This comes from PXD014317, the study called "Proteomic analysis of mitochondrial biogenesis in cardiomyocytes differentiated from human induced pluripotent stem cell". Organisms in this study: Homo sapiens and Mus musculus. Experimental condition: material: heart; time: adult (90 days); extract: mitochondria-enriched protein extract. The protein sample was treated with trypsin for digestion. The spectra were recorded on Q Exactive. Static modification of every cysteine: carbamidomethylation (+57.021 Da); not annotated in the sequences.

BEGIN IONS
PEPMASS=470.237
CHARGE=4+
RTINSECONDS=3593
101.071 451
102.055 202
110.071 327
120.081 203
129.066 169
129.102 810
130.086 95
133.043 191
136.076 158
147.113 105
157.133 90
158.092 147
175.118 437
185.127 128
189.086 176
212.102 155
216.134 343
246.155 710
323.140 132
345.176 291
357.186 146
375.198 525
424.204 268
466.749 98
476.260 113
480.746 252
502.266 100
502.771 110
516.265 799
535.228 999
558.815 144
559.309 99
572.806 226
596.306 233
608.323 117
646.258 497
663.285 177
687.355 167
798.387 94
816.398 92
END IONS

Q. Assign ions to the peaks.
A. y1 = 175.12, y2 = 246.16, y3 = 375.20, y4 = 535.23, y5 = 663.29, b2 = 216.13, b3 = 345.18, b8^2 = 424.20, b9^2 = 480.75, b10^2 = 516.27, b11^2 = 572.81, b12^2 = 608.32, y1-NH3 = 158.09, y3-H2O = 357.19, y5-NH3 = 646.26, y5-H2O^2 = 323.14, int. LA-CO = 157.13, int. LA = 185.13, int. PN = 212.10, int. PGHLA = 476.26, Q immonium = 101.07, E immonium = 102.06, H immonium = 110.07, C(cam) immonium = 133.04

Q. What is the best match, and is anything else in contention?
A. SKEPNPGHLAIAQCEAR, 99%

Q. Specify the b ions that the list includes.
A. b2, b3, b8, b9, b10, b11 and b12.